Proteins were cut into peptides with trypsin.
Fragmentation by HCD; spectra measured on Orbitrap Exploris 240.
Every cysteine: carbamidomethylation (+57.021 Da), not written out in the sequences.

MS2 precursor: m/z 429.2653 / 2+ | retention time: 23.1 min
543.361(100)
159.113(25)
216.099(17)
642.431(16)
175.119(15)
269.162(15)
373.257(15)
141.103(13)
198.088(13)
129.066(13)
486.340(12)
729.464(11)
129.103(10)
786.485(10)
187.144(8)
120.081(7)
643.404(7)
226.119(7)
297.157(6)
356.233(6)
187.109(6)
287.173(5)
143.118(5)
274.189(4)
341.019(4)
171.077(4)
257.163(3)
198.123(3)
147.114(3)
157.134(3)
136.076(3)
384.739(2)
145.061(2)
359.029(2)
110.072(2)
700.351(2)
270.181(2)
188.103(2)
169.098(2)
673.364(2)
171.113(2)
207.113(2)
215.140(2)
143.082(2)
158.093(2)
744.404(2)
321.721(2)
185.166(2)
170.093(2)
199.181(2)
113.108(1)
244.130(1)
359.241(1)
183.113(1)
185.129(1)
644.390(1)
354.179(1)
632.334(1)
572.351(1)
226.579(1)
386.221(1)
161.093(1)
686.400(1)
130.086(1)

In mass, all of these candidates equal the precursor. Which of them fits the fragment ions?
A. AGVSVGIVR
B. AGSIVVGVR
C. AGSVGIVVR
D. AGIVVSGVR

Pick C, AGSVGIVVR.

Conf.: secure, 99%
What each peak is: {"175.119": "y1", "274.189": "y2", "373.257": "y3", "486.340": "y4", "543.361": "y5", "642.431": "y6", "321.721": "y6^2+", "729.464": "y7", "786.485": "y8", "129.066": "b2", "216.099": "b3", "158.093": "y1-NH3", "257.163": "y2-NH3", "356.233": "y3-NH3", "384.739": "y8-H2O^2+", "198.088": "b3-H2O", "297.157": "b4-H2O", "354.179": "b5-H2O", "188.103": "a3", "143.118": "GI-CO internal", "145.061": "GS internal", "159.113": "SV-CO internal", "169.098": "SV-H2O internal", "171.113": "GI internal", "187.109": "SV internal", "226.119": "GSV-H2O internal", "244.130": "GSV internal", "270.181": "VGI internal"}